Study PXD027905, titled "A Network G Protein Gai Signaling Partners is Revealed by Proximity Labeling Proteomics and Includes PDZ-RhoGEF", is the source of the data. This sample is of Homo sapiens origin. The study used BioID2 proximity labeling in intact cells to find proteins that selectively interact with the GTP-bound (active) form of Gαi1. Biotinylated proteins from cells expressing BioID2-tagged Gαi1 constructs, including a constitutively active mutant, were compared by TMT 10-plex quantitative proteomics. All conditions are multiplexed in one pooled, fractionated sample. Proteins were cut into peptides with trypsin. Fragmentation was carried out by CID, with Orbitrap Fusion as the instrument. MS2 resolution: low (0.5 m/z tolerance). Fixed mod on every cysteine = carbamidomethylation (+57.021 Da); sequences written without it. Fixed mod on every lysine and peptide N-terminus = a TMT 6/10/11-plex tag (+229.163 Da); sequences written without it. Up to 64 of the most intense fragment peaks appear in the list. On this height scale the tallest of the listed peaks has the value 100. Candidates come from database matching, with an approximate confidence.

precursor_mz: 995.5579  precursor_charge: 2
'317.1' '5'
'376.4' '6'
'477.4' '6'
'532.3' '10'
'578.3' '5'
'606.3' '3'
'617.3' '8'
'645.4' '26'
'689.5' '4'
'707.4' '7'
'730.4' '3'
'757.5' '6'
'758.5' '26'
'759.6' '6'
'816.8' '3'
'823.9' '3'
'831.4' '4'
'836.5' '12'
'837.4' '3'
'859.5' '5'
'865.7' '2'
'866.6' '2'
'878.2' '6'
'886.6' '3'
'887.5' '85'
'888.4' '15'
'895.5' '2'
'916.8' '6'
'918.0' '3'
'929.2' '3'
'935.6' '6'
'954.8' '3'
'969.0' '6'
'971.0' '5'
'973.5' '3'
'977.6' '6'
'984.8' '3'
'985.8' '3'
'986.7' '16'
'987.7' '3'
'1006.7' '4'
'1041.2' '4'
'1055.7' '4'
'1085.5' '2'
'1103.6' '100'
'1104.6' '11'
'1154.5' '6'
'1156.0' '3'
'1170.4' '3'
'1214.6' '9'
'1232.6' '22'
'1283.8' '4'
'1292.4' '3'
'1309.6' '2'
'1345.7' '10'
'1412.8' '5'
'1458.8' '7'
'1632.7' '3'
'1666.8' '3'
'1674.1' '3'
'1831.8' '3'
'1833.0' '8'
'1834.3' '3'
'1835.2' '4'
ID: SSQLLEPAVEETTK
Match confidence: 99%
PTMs: only the fixed ones
Molecular formula: C81[13C]8H150N18[15N]2O30
Intensity explained: 75%
Protein: Protein ELYS (AHCTF1, Q8WYP5)
Order not shown by the fragments: S2-Q3, T13-K14
Identified fragments: b1+ = 317.1 | y2+ = 477.4 | b3+ = 532.3 | y3+ = 578.3 | b4+ = 645.4 | y4-H2O+ = 689.5 | y4+ = 707.4 | b5+ = 758.5 | b5+ 13C = 759.6 | y5+ = 836.5 | y5+ 13C = 837.4 | a6+ = 859.5 | b6+ = 887.5 | b6+ 13C = 888.4 | y6+ = 935.6 | precursor-H2O++ = 986.7 | y7+ = 1006.7 | b8+ = 1055.7 | y8+ = 1103.6 | y8+ 13C = 1104.6 | b9+ = 1154.5 | y9-H2O+ = 1214.6 | y9+ = 1232.6 | b10+ = 1283.8 | y10+ = 1345.7 | b11+ = 1412.8 | y11+ = 1458.8